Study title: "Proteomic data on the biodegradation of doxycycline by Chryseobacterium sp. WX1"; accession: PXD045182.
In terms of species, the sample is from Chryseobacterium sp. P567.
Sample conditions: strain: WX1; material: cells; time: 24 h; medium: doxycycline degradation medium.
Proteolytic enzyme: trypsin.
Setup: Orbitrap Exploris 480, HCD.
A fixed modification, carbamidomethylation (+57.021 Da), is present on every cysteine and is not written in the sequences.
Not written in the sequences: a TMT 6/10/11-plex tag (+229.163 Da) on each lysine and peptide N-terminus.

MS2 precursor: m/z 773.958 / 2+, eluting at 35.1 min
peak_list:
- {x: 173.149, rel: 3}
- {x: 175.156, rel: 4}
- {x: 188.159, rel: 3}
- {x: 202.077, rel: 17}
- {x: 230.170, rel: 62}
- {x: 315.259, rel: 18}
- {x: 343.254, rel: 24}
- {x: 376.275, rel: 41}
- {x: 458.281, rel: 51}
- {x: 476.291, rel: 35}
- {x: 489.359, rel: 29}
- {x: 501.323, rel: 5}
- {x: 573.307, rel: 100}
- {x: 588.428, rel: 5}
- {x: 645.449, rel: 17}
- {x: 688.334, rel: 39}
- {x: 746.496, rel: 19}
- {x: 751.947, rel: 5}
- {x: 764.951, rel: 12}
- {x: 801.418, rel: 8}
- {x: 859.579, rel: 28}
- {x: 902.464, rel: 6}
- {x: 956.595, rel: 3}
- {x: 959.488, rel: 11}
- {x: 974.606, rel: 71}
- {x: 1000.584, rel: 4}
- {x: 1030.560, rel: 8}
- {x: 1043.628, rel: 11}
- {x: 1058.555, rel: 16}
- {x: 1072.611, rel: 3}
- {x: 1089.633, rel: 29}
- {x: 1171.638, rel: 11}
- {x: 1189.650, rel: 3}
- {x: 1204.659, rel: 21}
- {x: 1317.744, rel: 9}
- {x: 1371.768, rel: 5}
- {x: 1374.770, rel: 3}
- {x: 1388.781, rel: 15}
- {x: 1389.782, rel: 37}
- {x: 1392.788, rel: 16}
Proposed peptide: IDN(deam)DITGVLK
How sure: 0.99
Chemical formula: C63[13C]8H121N13[15N]2O22
Monoisotopic mass: 1545.9020 Da
Share of listed intensity explained: 78%
Cleavages seen: 9 of 9
Protein match: ATP synthase subunit alpha (atpA, A0A411DI82)
Residues whose order the peaks leave open: none
Matched peaks: b3 = 573.307; y7 = 974.606; whole tag = 230.170; b2 = 458.281; y1 = 376.275; b4 = 688.334; y8 = 1089.633; y2 = 489.359; y6 = 859.579; b1 = 343.254; y9 = 1204.659; y5 = 746.496; a1 = 315.259; y4 = 645.449; b8 = 1058.555; precursor-H2O++ = 764.951; b9 = 1171.638; b7 = 959.488; a8 = 1030.560; b5 = 801.418; b6 = 902.464; y3 = 588.428; y8-NH3 = 1072.611; y7-H2O = 956.595